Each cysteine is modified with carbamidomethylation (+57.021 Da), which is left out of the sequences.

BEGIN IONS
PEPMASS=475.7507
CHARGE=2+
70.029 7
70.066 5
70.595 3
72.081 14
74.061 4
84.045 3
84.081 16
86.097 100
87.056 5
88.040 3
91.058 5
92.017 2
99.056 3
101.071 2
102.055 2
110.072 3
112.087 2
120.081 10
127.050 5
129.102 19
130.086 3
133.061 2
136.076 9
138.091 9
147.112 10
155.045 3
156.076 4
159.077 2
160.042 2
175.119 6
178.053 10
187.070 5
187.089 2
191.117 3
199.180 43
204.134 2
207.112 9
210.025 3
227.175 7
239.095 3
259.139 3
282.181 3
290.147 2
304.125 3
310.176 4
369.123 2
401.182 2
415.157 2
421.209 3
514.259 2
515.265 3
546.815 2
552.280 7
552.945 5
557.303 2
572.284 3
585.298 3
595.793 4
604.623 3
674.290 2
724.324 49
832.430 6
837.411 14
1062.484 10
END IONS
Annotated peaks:
147.112,y(1)
310.176,y(2)
552.280,y(4)
724.324,y(6)
837.411,y(7)
227.175,b(2)
129.102,y(1)-18
130.086,y(1)-17
421.209,y(3)-17
199.180,a(2)
415.157,internal-GDNQ
84.045,Imm-Q-17
84.081,Imm-K-17
86.097,Imm-L/I
87.056,Imm-N
88.040,Imm-D
101.071,Imm-Q
136.076,Imm-Y
Interpretation: LLGDNQYK - 0.99
Error: -0.1 ppm
Explained intensity: 61%
Bond coverage: 5 of 7
Protein match: Uncharacterized lipoprotein YddW, UPF0748 family (SAMN05444388_106142, A0A1M5Q0T9)
Residues: 388-395
Neutral mass: 949.487 Da
Order not fixed by the main ion series: G3-D4, N5-Q6

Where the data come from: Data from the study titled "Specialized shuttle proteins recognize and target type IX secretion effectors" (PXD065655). The sample analysed here came from Flavobacterium johnsoniae. Experimental condition: strain: CJ1827 (streptomycin-resistant derivative of ATCC 17061); material: cell lysate; medium: Casitone Yeast Extract (CYE); extract: anti-GFP co-immunoprecipitation after DSSO cross-linking. Enzymatic digestion was performed using trypsin. Spectra were acquired on Q Exactive Plus. Fragment m/z values are singly charged equivalents where a charge could be assigned, and as recorded otherwise.